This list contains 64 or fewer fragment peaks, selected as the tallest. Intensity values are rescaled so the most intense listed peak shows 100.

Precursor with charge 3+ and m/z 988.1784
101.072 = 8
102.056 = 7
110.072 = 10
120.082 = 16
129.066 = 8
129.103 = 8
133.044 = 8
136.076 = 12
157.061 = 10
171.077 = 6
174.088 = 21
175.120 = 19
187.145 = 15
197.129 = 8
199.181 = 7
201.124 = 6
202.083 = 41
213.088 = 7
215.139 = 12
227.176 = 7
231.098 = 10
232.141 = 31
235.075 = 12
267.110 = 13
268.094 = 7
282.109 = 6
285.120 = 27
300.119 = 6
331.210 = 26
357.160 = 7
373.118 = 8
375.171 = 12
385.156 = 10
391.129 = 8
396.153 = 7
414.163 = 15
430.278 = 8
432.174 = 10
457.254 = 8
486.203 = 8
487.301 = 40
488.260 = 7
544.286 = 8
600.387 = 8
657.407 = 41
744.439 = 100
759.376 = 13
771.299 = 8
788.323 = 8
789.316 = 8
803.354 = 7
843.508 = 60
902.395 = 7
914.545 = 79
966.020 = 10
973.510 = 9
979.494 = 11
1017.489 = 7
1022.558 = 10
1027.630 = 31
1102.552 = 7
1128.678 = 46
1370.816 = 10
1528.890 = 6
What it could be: {"NSTEC(cam)TLILTEGDSAK(gg)TLAVSGLGVVGR": "confident"}
Theoretical neutral mass: 2961.5077 Da | Share of listed intensity explained: 77% | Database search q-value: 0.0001 | Taxon: Homo sapiens
Fragment annotation: 175.120 = y(1), 232.141 = y(2), 331.210 = y(3), 430.278 = y(4), 487.301 = y(5), 600.387 = y(6), 657.407 = y(7), 744.439 = y(8), 843.508 = y(9), 914.545 = y(10), 1027.630 = y(11), 1128.678 = y(12), 1370.816 = y(13), 1528.890 = y(15), 966.020 = y(19)++, 1022.558 = y(20)++, 202.083 = b(2), 432.174 = b(4), 285.120 = b(3)-H2O, 414.163 = b(4)-H2O, 788.323 = b(7)-H2O, 789.316 = b(7)-NH3, 902.395 = b(8)-NH3, 174.088 = a(2), 187.145 = internal TL-CO, 197.129 = internal TL-H2O, 199.181 = internal LI-CO, 213.088 = internal TE-H2O, 215.139 = internal TL, 227.176 = internal LI, 231.098 = internal TE, 357.160 = internal C(cam)TL-H2O, 373.118 = internal TEC(cam)-H2O, 375.171 = internal C(cam)TL, 391.129 = internal TEC(cam), 102.056 = immonium E, 133.044 = immonium C(cam)

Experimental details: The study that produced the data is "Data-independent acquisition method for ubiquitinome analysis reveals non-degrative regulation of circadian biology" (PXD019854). Species: Homo sapiens. Conditions of this sample: strain: U2OS; material: cells; treatment: MG132 (proteasome inhibitor); dose: 10 µM; time: 4 h; medium: DMEM with 10% fetal bovine serum; extract: diGly (K-ε-GG) antibody enrichment; fraction: pool P2. The protease used was trypsin. Fragment spectra were generated by HCD and measured on Q Exactive.